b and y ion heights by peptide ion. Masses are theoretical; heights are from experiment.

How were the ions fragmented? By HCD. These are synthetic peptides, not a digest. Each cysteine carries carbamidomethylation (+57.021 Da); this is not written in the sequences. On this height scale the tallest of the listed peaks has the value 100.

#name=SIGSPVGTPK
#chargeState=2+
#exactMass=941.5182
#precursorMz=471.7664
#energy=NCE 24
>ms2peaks
147.113; 3.0 y1+
201.123; 27.0 b2+
244.166; 3.0 y2+
258.145; 4.0 b3+
299.682; 2.0 y6++
345.177; 6.0 b4+
402.235; 1.0 y4+
428.250; 2.0 y9++
598.356; 22.0 y6+
685.388; 5.0 y7+
742.409; 100.0 y8+

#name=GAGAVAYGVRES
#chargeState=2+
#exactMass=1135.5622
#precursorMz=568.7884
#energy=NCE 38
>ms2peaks
129.066; 27.0 b2+
186.087; 100.0 b3+
257.124; 81.0 b4+
355.677; 2.0 y6++
356.193; 9.0 b5+
391.194; 17.0 y3+
427.230; 2.0 b6+
490.262; 6.0 y4+
547.283; 44.0 y5+
710.347; 52.0 y6+
781.384; 91.0 y7+
880.452; 37.0 y8+
951.489; 4.0 y9+
1008.511; 8.0 y10+

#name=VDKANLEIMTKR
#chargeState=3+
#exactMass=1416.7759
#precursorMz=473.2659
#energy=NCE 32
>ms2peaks
175.119; 64.5 y1+
202.634; 5.4 y3++
215.103; 12.9 b2+
268.155; 12.9 y4++
303.214; 8.6 y2+
324.697; 19.4 y5++
343.198; 4.3 b3+
385.706; 6.5 b7++
389.218; 3.2 y6++
404.262; 49.5 y3+
414.235; 6.5 b4+
445.760; 7.5 y7++
502.781; 9.7 y8++
528.278; 18.3 b5+
535.302; 100.0 y4+
538.300; 28.0 y9++
602.348; 59.1 y10++
641.362; 21.5 b6+
648.386; 69.9 y5+
659.861; 47.3 y11++
770.404; 19.4 b7+
777.429; 26.9 y6+
883.488; 5.4 b8+
890.513; 6.5 y7+
1004.556; 6.5 y8+
1075.593; 9.7 y9+

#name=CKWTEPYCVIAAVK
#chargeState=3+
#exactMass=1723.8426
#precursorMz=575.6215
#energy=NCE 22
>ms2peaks
147.113; 13.2 y1+
246.181; 2.6 y2+
289.133; 3.9 b2+
300.708; 1.3 y6++
317.218; 6.6 y3+
353.155; 11.8 b5++
380.723; 21.1 y7++
388.255; 10.5 y4+
401.681; 47.4 b6++
462.255; 3.9 y8++
475.212; 2.6 b3+
483.213; 19.7 b7++
501.340; 26.3 y5+
510.781; 100.0 y9++
563.228; 26.3 b8++
600.408; 40.8 y6+
612.762; 6.6 b9++
669.305; 3.9 b10++
704.823; 2.6 b11++
705.302; 43.4 b5+
718.866; 2.6 y12++
740.342; 2.6 b12++
760.439; 59.2 y7+
802.355; 2.6 b6+
923.502; 10.5 y8+
965.419; 9.2 b7+
1020.555; 14.5 y9+
1125.449; 2.6 b8+

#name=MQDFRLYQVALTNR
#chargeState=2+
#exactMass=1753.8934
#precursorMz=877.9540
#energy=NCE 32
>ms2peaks
175.119; 8.8 y1+
260.106; 2.9 b2+
375.133; 2.9 b3+
390.210; 2.9 y3+
574.331; 5.9 y5+
678.303; 2.9 b5+
690.891; 100.0 y11++
748.404; 5.9 y12++
801.458; 5.9 y7+
964.521; 8.8 y8+
1077.605; 8.8 y9+
1082.509; 2.9 b8+
1181.577; 2.9 b9+
1252.614; 5.9 b10+
1365.698; 5.9 b11+
1580.789; 5.9 b13+

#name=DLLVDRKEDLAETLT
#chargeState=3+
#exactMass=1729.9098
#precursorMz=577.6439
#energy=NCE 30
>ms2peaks
120.066; 100.0 y1+
229.118; 65.0 b2+
233.150; 8.0 y2+
342.202; 40.0 b3+
441.271; 7.0 b4+
485.272; 5.0 b8++
542.785; 7.0 b9++
556.298; 2.0 b5+
599.327; 6.0 b10++
634.846; 6.0 b11++
699.367; 14.0 b12++
712.399; 4.0 b6+
749.891; 26.0 b13++
751.907; 2.0 y13++
806.433; 5.0 b14++
840.494; 2.0 b7+
969.536; 5.0 b8+
1084.563; 5.0 b9+
1197.647; 3.0 b10+
1268.684; 2.0 b11+

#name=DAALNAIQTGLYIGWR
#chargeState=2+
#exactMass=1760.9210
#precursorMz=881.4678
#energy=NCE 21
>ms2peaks
175.119; 11.8 y1+
258.108; 38.2 b3+
361.198; 11.8 y2+
371.193; 26.5 b4+
418.220; 82.4 y3+
485.235; 14.7 b5+
531.304; 32.3 y4+
556.273; 58.8 b6+
669.357; 44.1 b7+
694.367; 41.2 y5+
696.375; 8.8 y12++
752.917; 17.7 y13++
788.436; 5.9 y14++
797.415; 17.7 b8+
807.451; 11.8 y6+
864.473; 64.7 y7+
898.463; 26.5 b9+
955.484; 5.9 b10+
965.520; 64.7 y8+
1068.568; 17.7 b11+
1093.579; 100.0 y9+
1206.663; 50.0 y10+
1231.632; 17.7 b12+
1277.700; 29.4 y11+
1344.716; 14.7 b13+
1391.743; 29.4 y12+

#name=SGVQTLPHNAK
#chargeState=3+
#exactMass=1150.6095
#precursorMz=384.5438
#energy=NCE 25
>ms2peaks
145.061; 17.0 b2+
147.113; 4.0 y1+
218.150; 4.0 y2+
244.129; 9.0 b3+
283.656; 42.0 y5++
332.193; 13.0 y3+
340.198; 5.0 y6++
372.188; 2.0 b4+
390.722; 5.0 y7++
454.751; 12.0 y8++
469.252; 14.0 y4+
473.235; 6.0 b5+
504.285; 5.0 y9++
532.796; 4.0 y10++
566.305; 100.0 y5+
679.389; 12.0 y6+
780.436; 20.0 y7+
908.495; 3.0 y8+

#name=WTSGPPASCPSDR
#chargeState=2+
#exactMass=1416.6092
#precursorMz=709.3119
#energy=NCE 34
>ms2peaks
175.119; 29.0 y1+
288.134; 15.0 b2+
290.146; 2.0 y2+
377.178; 3.0 y3+
432.188; 2.0 b4+
445.195; 28.0 y8++
474.231; 29.0 y4+
493.722; 100.0 y9++
522.232; 3.0 y10++
634.261; 15.0 y5+
721.293; 34.0 y6+
792.331; 19.0 y7+
889.383; 91.0 y8+
944.393; 1.0 b9+
986.436; 45.0 y9+
1043.458; 44.0 y10+
1130.490; 85.0 y11+
1231.537; 22.0 y12+

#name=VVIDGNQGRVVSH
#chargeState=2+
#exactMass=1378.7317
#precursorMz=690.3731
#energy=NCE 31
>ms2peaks
156.077; 100.0 y1+
199.144; 73.0 b2+
243.109; 65.0 y2+
312.228; 5.0 b3+
342.177; 10.0 y3+
427.255; 9.0 b4+
441.246; 3.0 y4+
470.254; 3.0 b9++
477.249; 36.0 y9++
519.788; 4.0 b10++
534.763; 23.0 y10++
591.305; 79.0 y11++
640.839; 22.0 y12++
654.368; 14.0 y6+
782.427; 6.0 y7+
896.470; 7.0 y8+
939.501; 10.0 b9+
953.491; 31.0 y9+
1038.569; 10.0 b10+
1068.518; 55.0 y10+
1137.637; 29.0 b11+
1181.602; 47.0 y11+
1224.670; 26.0 b12+

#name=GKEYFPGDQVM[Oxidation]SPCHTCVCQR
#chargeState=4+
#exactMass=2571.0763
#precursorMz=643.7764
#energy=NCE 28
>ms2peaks
175.119; 6.0 y1+
186.124; 7.0 b2+
315.166; 5.0 b3+
361.679; 3.0 b6++
406.504; 3.0 y9+++
412.181; 2.0 y6++
447.703; 4.0 b8++
463.208; 7.0 y3+
478.230; 11.0 b4+
480.711; 5.0 y7++
511.733; 4.0 b9++
560.726; 9.0 y8++
561.267; 5.0 b10++
562.277; 5.0 y4+
609.252; 50.0 y9++
625.298; 48.0 b5+
634.784; 13.0 b11++
649.936; 56.0 y16+++
652.768; 51.0 y10++
698.959; 5.0 y17+++
722.307; 9.0 y5+
726.286; 100.0 y11++
775.820; 30.0 y12++
779.372; 6.0 b7+
823.355; 14.0 y6+
839.849; 6.0 y13++
894.399; 13.0 b8+
897.363; 5.0 y14++
925.874; 9.0 y15++
960.414; 11.0 y7+
974.400; 4.0 y16++
1022.458; 21.0 b9+
1120.444; 3.0 y8+
1217.497; 7.0 y9+
1304.529; 3.0 y10+

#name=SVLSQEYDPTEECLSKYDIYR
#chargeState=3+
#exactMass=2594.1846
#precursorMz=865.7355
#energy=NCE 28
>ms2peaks
175.119; 4.0 y1+
187.108; 41.0 b2+
300.192; 15.0 b3+
338.182; 4.0 y2+
387.224; 5.0 b4+
451.266; 11.0 y3+
515.282; 2.0 b5+
566.293; 5.0 y4+
609.303; 3.0 y9++
644.325; 3.0 b6+
673.824; 3.0 y10++
729.357; 8.0 y5+
738.345; 5.0 y11++
788.869; 4.0 y12++
837.396; 100.0 y13++
857.452; 4.0 y6+
894.909; 27.0 y14++
944.484; 10.0 y7+
976.441; 45.0 y15++
1040.962; 33.0 y16++
1057.568; 4.0 y8+
1104.991; 10.0 y17++
1148.507; 39.0 y18++
1205.049; 12.0 y19++
1217.598; 7.0 y9+
1346.641; 5.0 y10+
1475.683; 3.0 y11+
1576.731; 2.0 y12+
1673.784; 10.0 y13+
1788.811; 2.0 y14+